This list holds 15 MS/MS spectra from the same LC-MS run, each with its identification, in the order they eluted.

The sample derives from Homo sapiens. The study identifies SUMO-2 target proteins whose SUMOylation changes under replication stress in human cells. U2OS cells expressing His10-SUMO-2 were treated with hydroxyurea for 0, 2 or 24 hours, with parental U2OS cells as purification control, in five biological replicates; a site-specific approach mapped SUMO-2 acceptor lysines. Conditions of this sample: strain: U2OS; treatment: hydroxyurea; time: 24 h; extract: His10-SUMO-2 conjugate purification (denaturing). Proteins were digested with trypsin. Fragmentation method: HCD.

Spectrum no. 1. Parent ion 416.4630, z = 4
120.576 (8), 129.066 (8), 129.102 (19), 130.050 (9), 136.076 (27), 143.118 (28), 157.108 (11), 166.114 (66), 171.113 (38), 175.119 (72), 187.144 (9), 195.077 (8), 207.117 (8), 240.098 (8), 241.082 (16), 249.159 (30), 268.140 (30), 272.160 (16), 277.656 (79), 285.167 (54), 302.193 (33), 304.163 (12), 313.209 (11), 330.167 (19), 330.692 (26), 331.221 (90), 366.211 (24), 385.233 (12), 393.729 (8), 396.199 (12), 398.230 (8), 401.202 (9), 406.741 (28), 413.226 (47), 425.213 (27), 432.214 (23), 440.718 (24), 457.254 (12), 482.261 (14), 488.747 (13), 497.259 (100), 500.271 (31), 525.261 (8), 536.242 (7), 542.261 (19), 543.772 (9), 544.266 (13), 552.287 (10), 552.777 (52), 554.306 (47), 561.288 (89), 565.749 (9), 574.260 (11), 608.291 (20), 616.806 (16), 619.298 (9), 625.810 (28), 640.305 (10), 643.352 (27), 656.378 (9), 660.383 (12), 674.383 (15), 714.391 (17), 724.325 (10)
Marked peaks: 136.076 (Imm-Y); 157.108 (y1-H2O); 175.119 (y1); 207.117 (b3^2+); 268.140 (b2-NH3); 285.167 (b2); 304.163 (y2); 385.233 (a3); 396.199 (b3-NH3); 413.226 (b3); 440.718 (y6^2+); 488.747 (y7-NH3^2+); 497.259 (y7^2+); 552.287 (y8-H2O^2+); 552.777 (y8-NH3^2+); 561.288 (y8^2+); 616.806 (y9-H2O^2+); 625.810 (y9^2+); 724.325 (y5)
Best match: RQQEQLRYEQER, near certain

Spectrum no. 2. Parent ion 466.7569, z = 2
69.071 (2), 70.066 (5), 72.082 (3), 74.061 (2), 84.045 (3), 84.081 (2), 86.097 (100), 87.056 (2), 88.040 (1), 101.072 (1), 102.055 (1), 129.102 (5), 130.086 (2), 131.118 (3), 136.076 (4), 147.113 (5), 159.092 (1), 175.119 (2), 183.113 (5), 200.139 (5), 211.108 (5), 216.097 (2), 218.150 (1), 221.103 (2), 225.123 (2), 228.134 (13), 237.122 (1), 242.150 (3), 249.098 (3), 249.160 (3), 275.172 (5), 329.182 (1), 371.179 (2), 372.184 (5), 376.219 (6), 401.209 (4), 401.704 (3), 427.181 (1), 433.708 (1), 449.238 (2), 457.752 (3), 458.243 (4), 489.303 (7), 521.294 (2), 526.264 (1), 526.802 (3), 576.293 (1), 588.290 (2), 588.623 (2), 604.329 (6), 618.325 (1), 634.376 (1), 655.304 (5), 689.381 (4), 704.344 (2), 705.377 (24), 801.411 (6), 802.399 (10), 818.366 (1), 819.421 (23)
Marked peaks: 74.061 (Imm-T); 84.081 (Imm-K-NH3); 86.097 (Imm-L/I); 87.056 (Imm-N); 88.040 (Imm-D); 129.102 (y1-H2O); 130.086 (y1-NH3); 147.113 (y1); 200.139 (a2); 211.108 (b2-NH3); 216.097 (internal NT); 218.150 (y2); 228.134 (b2); 275.172 (y3); 329.182 (b3); 376.219 (y4); 401.209 (y8-H2O^2+); 401.704 (y8-NH3^2+); 427.181 (b4-NH3); 457.752 (parent-H2O^2+); 458.243 (parent-NH3^2+); 489.303 (y5); 604.329 (y6); 705.377 (y7); 801.411 (y8-H2O); 802.399 (y8-NH3); 819.421 (y8)
Best match: INTDITGAK, near certain

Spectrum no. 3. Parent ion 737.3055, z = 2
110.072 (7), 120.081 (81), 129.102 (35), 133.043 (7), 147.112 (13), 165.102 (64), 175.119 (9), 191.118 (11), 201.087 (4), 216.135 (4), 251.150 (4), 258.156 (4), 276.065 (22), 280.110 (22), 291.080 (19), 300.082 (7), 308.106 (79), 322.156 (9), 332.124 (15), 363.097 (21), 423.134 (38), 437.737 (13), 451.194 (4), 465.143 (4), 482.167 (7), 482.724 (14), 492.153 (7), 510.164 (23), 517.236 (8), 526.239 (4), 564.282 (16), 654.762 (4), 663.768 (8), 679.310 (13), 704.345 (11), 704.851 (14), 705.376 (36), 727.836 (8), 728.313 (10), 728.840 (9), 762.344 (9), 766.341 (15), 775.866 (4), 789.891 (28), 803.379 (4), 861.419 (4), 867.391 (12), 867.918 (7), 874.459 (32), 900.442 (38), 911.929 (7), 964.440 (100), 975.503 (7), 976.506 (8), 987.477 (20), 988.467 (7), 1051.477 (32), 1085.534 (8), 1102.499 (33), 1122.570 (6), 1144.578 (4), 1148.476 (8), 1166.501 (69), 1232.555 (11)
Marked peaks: 120.081 (Imm-F); 133.043 (Imm-C(cam)); 175.119 (y1); 258.156 (y2-CH4SO); 276.065 (internal C(+57.02)D); 280.110 (a2); 308.106 (b2); 322.156 (y2); 363.097 (internal C(+57.02)DS); 423.134 (b3); 451.194 (y3); 482.724 (y8^2+); 492.153 (b4-H2O); 510.164 (b4); 517.236 (y9-H2O^2+); 526.239 (y9^2+); 564.282 (y4); 654.762 (y11-H2O^2+); 663.768 (y11^2+); 679.310 (y5); 766.341 (y6); 867.391 (y7); 900.442 (y8-CH4SO); 964.440 (y8); 987.477 (y9-CH4SO); 1051.477 (y9); 1102.499 (y10-CH4SO); 1166.501 (y10)
Best match: FC(+57.02)DSPTSDLEM(+15.99)R, near certain

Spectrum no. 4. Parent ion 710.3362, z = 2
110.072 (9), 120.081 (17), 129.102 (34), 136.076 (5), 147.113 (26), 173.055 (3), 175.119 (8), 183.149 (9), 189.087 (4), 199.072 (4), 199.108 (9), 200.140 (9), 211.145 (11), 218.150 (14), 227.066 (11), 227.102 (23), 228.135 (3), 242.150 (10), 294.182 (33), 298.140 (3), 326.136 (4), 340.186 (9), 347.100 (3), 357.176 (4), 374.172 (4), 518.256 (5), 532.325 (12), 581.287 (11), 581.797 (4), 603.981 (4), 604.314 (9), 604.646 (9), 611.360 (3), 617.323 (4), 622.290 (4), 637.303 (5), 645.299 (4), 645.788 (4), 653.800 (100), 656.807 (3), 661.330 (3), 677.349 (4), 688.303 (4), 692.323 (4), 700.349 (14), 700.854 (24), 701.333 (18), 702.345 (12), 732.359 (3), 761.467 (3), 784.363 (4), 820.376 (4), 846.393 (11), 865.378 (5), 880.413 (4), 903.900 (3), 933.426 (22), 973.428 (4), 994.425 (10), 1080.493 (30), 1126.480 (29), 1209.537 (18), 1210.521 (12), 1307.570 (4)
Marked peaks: 120.081 (Imm-F); 129.102 (y1-H2O); 147.113 (y1); 183.149 (a2); 199.108 (internal PE-CO); 200.140 (y2-H2O); 211.145 (b2); 218.150 (y2); 227.102 (internal PE); 340.186 (b3); 374.172 (internal PEF); 518.256 (y5); 617.323 (y6); 653.800 (y12^2+); 701.333 (parent-H2O^2+); 732.359 (y7); 846.393 (y8); 933.426 (y9); 1080.493 (y10); 1209.537 (y11)
Best match: IPEFSNDVNGEAK, very likely

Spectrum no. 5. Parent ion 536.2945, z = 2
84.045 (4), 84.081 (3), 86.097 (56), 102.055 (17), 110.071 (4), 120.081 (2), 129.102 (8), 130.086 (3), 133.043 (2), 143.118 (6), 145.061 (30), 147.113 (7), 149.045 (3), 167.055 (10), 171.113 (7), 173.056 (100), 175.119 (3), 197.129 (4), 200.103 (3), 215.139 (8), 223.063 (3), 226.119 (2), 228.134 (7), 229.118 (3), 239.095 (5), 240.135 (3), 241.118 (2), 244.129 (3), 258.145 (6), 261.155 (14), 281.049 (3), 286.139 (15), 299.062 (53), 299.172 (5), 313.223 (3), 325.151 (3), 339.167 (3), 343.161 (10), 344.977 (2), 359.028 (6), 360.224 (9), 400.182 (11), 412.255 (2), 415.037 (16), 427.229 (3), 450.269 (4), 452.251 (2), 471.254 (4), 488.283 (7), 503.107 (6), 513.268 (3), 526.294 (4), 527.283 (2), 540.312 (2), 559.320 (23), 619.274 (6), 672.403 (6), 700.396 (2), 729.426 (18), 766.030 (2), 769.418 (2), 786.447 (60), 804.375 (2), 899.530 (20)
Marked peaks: 84.045 (Imm-E-H2O); 84.081 (Imm-K-NH3); 86.097 (Imm-L/I); 102.055 (Imm-E); 129.102 (y1-H2O); 130.086 (y1-NH3); 143.118 (internal IG-CO); 145.061 (a1); 147.113 (y1); 171.113 (internal IG); 173.056 (b1); 200.103 (internal AQ); 228.134 (internal QV); 244.129 (y2-NH3); 258.145 (a2); 261.155 (y2); 286.139 (b2); 299.172 (internal AQV); 325.151 (b3-H2O); 343.161 (b3); 360.224 (y3); 400.182 (b4); 412.255 (internal LAQV); 450.269 (y9^2+); 471.254 (y4-NH3); 488.283 (y4); 513.268 (b5); 527.283 (parent-H2O^2+); 559.320 (y5); 672.403 (y6); 729.426 (y7); 769.418 (y8-NH3); 786.447 (y8); 899.530 (y9)
Best match: (+43.01)-EIGGLAQVNK, near certain

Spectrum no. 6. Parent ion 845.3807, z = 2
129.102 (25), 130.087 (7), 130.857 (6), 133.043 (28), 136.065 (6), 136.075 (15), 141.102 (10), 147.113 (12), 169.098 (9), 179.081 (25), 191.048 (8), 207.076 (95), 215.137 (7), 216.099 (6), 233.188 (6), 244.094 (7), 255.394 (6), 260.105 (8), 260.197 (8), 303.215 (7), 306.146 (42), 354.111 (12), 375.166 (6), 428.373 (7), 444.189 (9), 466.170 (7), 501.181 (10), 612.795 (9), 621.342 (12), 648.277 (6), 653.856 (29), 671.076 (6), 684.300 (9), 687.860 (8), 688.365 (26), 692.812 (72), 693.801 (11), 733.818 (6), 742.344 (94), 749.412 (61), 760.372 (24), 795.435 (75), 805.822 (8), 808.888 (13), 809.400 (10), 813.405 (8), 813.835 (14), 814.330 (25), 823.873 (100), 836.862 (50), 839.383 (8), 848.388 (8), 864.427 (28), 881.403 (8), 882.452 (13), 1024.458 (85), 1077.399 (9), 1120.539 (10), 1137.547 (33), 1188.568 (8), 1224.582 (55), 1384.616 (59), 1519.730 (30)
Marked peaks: 129.102 (y1-H2O); 130.087 (y1-NH3); 133.043 (Imm-C(cam)); 136.075 (Imm-Y); 147.113 (y1); 179.081 (a1); 207.076 (b1); 216.099 (internal DQ-CO); 244.094 (internal DQ); 260.105 (internal VC(+57.02)); 303.215 (y2); 306.146 (b2); 466.170 (b3); 612.795 (y10^2+); 621.342 (y5); 648.277 (b5-H2O); 684.300 (y11-NH3^2+); 692.812 (y11^2+); 742.344 (y12^2+); 749.412 (y6); 836.862 (parent-NH3^2+); 864.427 (y7); 1024.458 (y8); 1120.539 (y9-NH3); 1137.547 (y9); 1224.582 (y10); 1384.616 (y11)
Best match: (+43.01)-YVC(+57.02)SIC(+57.02)DQGNFRK, near certain

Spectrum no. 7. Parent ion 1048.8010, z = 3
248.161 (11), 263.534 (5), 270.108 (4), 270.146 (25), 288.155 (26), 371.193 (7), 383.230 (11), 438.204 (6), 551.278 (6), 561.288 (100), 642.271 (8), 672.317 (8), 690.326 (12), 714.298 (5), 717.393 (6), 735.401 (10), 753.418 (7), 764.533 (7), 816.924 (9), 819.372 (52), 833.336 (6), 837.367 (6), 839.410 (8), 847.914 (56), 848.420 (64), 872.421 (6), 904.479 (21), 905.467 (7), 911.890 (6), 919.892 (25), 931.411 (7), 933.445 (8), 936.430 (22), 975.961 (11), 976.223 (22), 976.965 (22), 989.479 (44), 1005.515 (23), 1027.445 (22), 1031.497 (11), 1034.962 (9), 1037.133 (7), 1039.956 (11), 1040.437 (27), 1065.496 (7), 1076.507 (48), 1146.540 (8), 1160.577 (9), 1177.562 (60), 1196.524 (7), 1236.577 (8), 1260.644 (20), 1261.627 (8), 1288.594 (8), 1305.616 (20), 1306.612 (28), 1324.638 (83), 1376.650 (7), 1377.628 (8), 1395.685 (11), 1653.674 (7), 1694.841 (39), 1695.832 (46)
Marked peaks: 248.161 (y2); 561.288 (y5); 672.317 (y6-H2O); 690.326 (y6); 819.372 (y7); 837.367 (b7); 919.892 (b16^2+); 936.430 (b8); 989.479 (y9); 1039.956 (y19^2+); 1076.507 (y10); 1177.562 (y11); 1196.524 (b10); 1288.594 (y12-NH3); 1305.616 (y12); 1306.612 (y12 isotope); 1376.650 (y13); 1653.674 (b14)
Best match: EDSEFTKVEMDNLDNAQTSGIEEPSETK at M+1, very likely

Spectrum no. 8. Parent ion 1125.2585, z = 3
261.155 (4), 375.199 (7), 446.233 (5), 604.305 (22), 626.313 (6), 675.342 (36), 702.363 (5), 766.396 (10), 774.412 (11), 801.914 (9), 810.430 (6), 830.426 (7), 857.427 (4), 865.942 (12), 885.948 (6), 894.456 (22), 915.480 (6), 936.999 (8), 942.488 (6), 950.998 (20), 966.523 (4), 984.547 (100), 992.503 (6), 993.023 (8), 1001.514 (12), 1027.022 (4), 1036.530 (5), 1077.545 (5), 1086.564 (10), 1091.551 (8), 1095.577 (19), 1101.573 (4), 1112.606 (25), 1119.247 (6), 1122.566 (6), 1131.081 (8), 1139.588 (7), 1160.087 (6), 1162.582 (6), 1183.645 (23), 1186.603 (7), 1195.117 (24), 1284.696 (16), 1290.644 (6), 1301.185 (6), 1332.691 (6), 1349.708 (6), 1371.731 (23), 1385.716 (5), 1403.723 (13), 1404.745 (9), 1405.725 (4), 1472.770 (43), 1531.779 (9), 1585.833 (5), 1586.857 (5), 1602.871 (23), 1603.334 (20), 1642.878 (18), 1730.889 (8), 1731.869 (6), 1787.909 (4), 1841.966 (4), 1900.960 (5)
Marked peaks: 261.155 (y3); 375.199 (y4); 446.233 (y5); 604.305 (y7); 626.313 (b7); 675.342 (y8); 702.363 (b15^2+); 766.396 (b16^2+); 774.412 (y9); 801.914 (b17^2+); 857.427 (b18-NH3^2+); 865.942 (b18^2+); 885.948 (b19-NH3^2+); 894.456 (b19^2+); 942.488 (b20-NH3^2+); 950.998 (b20^2+); 966.523 (y11-H2O); 984.547 (y11); 992.503 (b21-H2O^2+); 993.023 (b21-NH3^2+); 1001.514 (b21^2+); 1036.530 (b22-NH3^2+); 1086.564 (b23-H2O^2+); 1091.551 (b12); 1095.577 (b23^2+); 1112.606 (y12); 1119.247 (parent-NH3^3+); 1122.566 (b24-NH3^2+); 1131.081 (b24^2+); 1162.582 (b13); 1183.645 (y13); 1186.603 (b25-NH3^2+); 1195.117 (b25^2+); 1284.696 (y14); 1290.644 (b14); 1349.708 (b28^2+); 1371.731 (y15); 1385.716 (b15-H2O); 1403.723 (b15); 1404.745 (b30-H2O^2+); 1472.770 (y16); 1531.779 (b16); 1585.833 (y17); 1642.878 (y18); 1730.889 (b18); 1787.909 (b19); 1841.966 (y20); 1900.960 (b20)
Best match: APPSSSVTGAHVAQIQAQGITSTAQPLVAGTANGGK at M+1, very likely

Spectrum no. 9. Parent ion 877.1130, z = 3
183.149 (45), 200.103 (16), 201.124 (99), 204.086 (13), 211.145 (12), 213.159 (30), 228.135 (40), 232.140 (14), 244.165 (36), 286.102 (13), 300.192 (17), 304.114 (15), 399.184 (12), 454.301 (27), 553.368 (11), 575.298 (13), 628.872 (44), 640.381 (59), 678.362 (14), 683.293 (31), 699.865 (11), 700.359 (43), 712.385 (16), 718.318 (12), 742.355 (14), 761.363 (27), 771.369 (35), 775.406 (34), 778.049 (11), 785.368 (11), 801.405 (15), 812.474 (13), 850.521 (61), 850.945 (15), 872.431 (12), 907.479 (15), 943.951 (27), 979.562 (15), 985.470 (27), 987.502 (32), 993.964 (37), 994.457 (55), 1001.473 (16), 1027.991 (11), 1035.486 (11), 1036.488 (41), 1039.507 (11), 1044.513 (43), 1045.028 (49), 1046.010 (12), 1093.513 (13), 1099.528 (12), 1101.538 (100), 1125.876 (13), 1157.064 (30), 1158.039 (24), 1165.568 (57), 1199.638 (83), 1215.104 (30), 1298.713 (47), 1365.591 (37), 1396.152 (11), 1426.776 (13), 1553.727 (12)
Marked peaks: 201.124 (b2); 244.165 (y2); 300.192 (b3); 712.385 (y6); 850.945 (y14^2+); 907.479 (y15^2+); 987.502 (y16^2+); 1044.513 (y17^2+); 1101.538 (y18^2+); 1157.064 (y19-NH3^2+); 1165.568 (y19^2+); 1215.104 (y20^2+)
Best match: SLVQNNC(+57.02)LSRPN(+0.98)IFLC(+57.02)PEIEPK, very likely

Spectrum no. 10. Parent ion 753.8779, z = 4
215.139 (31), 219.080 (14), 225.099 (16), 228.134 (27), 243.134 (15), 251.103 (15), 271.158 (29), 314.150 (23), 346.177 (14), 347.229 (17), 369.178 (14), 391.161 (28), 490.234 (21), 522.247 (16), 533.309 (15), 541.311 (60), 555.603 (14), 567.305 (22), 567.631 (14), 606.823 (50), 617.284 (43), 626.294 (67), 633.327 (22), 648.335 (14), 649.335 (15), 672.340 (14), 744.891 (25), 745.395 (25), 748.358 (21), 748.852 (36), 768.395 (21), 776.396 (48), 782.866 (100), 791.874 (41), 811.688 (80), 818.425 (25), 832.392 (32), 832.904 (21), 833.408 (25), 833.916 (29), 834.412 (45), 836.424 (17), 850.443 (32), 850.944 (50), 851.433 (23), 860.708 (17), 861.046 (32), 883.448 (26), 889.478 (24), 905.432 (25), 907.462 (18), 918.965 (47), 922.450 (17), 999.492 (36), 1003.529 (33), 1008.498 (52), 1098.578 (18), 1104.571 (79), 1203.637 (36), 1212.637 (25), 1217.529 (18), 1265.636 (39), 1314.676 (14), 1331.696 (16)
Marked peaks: 225.099 (b2); 346.177 (internal TPF); 347.229 (y3); 533.309 (y4); 617.284 (b12-H2O^2+); 626.294 (b12^2+); 648.335 (y5); 748.358 (b14^2+); 776.396 (y6); 782.866 (b15-H2O^2+); 791.874 (b15^2+); 832.392 (b16-H2O^2+); 889.478 (y7); 905.432 (b17^2+); 1003.529 (y8); 1104.571 (y9); 1203.637 (y10); 1314.676 (y11-NH3); 1331.696 (y11)
Best match: HSAPSM(+15.99)VHSSLTPFSVQVTNIQDWSLK, near certain

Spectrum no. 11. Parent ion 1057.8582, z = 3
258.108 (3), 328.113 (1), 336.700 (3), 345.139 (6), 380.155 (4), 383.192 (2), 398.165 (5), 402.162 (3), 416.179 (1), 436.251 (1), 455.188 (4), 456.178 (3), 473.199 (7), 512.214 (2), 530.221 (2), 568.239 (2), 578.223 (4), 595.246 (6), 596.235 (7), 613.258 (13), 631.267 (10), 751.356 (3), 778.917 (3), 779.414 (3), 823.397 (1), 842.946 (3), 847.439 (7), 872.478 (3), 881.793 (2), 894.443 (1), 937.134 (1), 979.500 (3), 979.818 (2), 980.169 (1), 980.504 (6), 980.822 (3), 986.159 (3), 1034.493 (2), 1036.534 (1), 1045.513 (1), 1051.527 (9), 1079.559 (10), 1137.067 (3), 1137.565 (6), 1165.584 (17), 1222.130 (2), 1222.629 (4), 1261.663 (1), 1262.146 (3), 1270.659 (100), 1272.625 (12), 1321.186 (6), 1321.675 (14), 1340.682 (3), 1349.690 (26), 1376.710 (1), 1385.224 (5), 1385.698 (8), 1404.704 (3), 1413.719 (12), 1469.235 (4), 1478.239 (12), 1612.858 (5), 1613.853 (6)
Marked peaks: 258.108 (internal QE); 328.113 (b3-NH3); 336.700 (y5^2+); 345.139 (b3); 383.192 (internal PLGD); 402.162 (b4); 436.251 (y7^2+); 455.188 (b5-H2O); 456.178 (b5-NH3); 473.199 (b5); 512.214 (b6-H2O); 530.221 (b6); 613.258 (b7-H2O); 631.267 (b7); 778.917 (y14^2+); 779.414 (y14^2+ isotope); 823.397 (b9-H2O); 842.946 (y15^2+); 979.500 (y17^2+); 1051.527 (parent-H2O^3+); 1079.559 (y19^2+); 1137.067 (y20^2+); 1137.565 (y20^2+ isotope); 1165.584 (y21^2+); 1222.130 (y22^2+); 1222.629 (y22^2+ isotope); 1261.663 (y23-H2O^2+); 1262.146 (y23-NH3^2+); 1270.659 (y23^2+); 1321.186 (y24^2+); 1340.682 (y25-H2O^2+); 1349.690 (y25^2+); 1376.710 (y26-NH3^2+); 1385.224 (y26^2+); 1404.704 (y27-H2O^2+); 1413.719 (y27^2+); 1469.235 (y28-H2O^2+); 1478.239 (y28^2+)
Best match: SQEGAGTPLGDSLC(+57.02)IQGGESLLEAQPRPFR at M+1, very likely

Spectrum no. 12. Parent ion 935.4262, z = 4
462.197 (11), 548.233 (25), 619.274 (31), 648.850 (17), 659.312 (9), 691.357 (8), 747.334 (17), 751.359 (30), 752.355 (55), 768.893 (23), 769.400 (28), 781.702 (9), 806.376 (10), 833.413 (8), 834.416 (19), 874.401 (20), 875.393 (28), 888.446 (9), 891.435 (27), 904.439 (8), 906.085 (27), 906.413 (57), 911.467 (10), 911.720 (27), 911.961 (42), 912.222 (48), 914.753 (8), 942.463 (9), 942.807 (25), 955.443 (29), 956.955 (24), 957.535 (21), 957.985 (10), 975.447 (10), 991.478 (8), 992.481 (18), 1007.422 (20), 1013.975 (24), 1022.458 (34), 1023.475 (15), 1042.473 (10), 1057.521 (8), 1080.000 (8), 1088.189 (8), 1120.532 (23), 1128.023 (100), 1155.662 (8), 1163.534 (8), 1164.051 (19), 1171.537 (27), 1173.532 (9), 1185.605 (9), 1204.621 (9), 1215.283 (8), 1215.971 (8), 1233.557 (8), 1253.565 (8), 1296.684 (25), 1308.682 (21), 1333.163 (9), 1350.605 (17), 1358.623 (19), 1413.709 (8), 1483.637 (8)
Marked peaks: 462.197 (internal PNYS); 548.233 (b5); 619.274 (b6); 747.334 (b8); 752.355 (y21^3+); 768.893 (y15^2+); 769.400 (y15^2+ isotope); 834.416 (y16^2+); 875.393 (b9); 888.446 (y8); 891.435 (y17^2+); 906.085 (y25^3+); 906.413 (y25^3+ isotope); 956.955 (y18^2+); 1013.975 (y19^2+); 1022.458 (b10); 1128.023 (y21^2+); 1171.537 (y22^2+); 1233.557 (b12); 1358.623 (y25^2+); 1483.637 (b14)
Best match: TDPYAAGAQFPNYSPMNMNMGVNVAAHHGPGAFFR at M+1, very likely

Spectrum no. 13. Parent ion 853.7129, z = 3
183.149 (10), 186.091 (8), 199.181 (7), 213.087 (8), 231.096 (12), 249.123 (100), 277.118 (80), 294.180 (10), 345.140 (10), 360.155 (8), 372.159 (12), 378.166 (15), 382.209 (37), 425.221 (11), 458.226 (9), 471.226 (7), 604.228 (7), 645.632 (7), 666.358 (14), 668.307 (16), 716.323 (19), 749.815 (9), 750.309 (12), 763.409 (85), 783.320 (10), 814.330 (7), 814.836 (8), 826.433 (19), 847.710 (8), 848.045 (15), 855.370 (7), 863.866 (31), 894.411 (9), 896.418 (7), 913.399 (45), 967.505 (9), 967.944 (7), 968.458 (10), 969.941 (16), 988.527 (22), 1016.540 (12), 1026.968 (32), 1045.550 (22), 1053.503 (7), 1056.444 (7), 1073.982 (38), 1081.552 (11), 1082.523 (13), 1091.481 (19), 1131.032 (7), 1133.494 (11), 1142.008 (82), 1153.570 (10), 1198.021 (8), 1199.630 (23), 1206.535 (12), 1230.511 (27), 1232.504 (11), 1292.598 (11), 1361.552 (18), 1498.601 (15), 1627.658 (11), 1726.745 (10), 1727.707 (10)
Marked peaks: 213.087 (internal ET-H2O); 231.096 (internal ET); 249.123 (a2); 277.118 (b2); 294.180 (y2); 345.140 (internal TEN); 360.155 (b3-H2O); 378.166 (b3); 425.221 (y3); 458.226 (internal TENL); 604.228 (b5-NH3); 668.307 (y5); 716.323 (b6-H2O); 749.815 (y12^2+); 814.330 (y13^2+); 814.836 (y13^2+ isotope); 847.710 (parent-H2O^3+); 848.045 (parent-NH3^3+); 863.866 (y14^2+); 896.418 (y7); 913.399 (y15^2+); 969.941 (y16^2+); 1026.968 (y17^2+); 1056.444 (y8); 1091.481 (y18^2+); 1142.008 (y19^2+); 1206.535 (y20^2+); 1230.511 (y10); 1361.552 (y11); 1498.601 (y12); 1627.658 (y13)
Best match: FETENLVVEHMSSC(+57.02)LDQDMFK, near certain

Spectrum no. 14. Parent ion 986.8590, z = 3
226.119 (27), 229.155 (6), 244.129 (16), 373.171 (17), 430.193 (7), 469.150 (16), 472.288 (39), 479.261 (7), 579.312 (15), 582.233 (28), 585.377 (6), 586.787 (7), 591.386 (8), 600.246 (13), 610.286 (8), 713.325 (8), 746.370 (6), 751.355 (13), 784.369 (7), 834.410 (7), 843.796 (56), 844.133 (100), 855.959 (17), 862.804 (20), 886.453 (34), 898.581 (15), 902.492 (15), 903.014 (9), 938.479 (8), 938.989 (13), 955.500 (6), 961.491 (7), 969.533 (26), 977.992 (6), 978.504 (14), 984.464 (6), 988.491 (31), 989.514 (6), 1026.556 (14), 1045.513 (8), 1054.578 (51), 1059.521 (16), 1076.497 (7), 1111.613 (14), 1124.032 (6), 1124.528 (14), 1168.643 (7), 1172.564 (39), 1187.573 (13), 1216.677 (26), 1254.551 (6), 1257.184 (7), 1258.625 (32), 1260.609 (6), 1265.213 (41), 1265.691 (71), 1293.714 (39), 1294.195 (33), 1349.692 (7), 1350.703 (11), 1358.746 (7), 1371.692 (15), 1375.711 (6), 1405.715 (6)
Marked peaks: 226.119 (b2-H2O); 244.129 (b2); 373.171 (b3); 430.193 (b4); 479.261 (internal PPNLG); 586.787 (y11^2+); 834.410 (b8-NH3); 855.959 (y16^2+); 862.804 (y25^3+); 969.533 (y18^2+); 1054.578 (y20^2+); 1172.564 (y11); 1216.677 (y23^2+); 1265.213 (y24^2+); 1293.714 (y25^2+); 1349.692 (b26^2+)
Best match: (+43.01)-SIEGPPNLGINLPLSIKPATQNSANQNK, very likely

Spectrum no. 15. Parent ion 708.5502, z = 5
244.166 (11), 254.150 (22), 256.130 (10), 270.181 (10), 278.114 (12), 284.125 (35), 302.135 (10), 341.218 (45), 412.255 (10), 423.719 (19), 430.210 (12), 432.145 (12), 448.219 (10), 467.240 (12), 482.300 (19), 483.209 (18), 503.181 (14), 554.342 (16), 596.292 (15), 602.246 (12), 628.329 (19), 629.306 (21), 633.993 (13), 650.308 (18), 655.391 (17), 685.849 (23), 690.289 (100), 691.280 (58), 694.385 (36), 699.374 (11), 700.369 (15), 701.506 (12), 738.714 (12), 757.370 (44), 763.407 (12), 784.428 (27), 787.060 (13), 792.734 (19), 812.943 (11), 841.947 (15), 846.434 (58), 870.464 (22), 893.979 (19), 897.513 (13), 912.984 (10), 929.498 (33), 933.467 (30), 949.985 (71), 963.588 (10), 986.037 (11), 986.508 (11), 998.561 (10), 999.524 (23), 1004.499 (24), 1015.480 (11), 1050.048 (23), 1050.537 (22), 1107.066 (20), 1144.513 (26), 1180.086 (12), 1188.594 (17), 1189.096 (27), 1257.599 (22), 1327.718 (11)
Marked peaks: 284.125 (b3-H2O); 302.135 (b3); 554.342 (y5); 655.391 (y6); 694.385 (y12^2+); 700.369 (y19^3+); 784.428 (y7); 792.734 (y21^3+); 841.947 (y15^2+); 897.513 (y8); 949.985 (y17^2+); 998.561 (y9); 999.524 (y18^2+); 1050.048 (y19^2+); 1107.066 (y20^2+); 1180.086 (y21-NH3^2+); 1188.594 (y21^2+); 1189.096 (y21^2+ isotope)
Best match: DSVSASEVTSTVYNTVSEGTHFLETIETPRPGK, very likely